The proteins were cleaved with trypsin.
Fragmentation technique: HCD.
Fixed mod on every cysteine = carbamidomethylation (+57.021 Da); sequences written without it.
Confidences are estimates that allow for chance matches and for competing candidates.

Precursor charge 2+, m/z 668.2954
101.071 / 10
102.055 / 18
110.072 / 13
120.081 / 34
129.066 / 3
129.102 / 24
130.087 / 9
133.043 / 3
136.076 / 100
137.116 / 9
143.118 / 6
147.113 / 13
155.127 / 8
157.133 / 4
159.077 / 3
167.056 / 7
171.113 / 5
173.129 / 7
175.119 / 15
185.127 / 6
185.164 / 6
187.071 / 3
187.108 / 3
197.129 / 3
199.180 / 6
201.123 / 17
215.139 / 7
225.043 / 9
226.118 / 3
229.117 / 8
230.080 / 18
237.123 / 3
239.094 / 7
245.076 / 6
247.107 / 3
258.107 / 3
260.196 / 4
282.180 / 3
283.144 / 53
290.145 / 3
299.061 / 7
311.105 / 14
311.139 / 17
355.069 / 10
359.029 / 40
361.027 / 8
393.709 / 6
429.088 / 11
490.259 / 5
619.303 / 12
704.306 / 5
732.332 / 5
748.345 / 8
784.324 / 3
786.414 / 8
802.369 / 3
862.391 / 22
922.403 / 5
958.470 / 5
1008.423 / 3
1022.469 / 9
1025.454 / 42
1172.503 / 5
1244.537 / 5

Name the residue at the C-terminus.
Arginine, R.

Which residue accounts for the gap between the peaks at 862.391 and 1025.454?
The gap equals 163.063 and corresponds to tyrosine (Y), which has a residue mass of 163.063.

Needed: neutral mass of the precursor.
The expression (m/z − 1.00728) × 2 evaluates to 1334.576 Da.

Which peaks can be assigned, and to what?
mz,ion
175.119,y1 +R
490.259,y4 +ESV
619.303,y5 +E
748.345,y6 +Q[Deamidated]
862.391,y7 +N
1025.454,y8 +Y
311.139,b2 +YF
1008.423,y8-NH3
283.144,a2
187.108,int. SV
102.055,imm E
120.081,imm F
136.076,imm Y

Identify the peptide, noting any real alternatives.
* YFYNQ[Deamidated]EESVR: high, 98%

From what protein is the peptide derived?
HLA class II histocompatibility antigen, DRB1 beta chain (HLA-DRB1, P01911), residues 59 to 68.

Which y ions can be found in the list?
y1, y4, y5, y6, y7 and y8.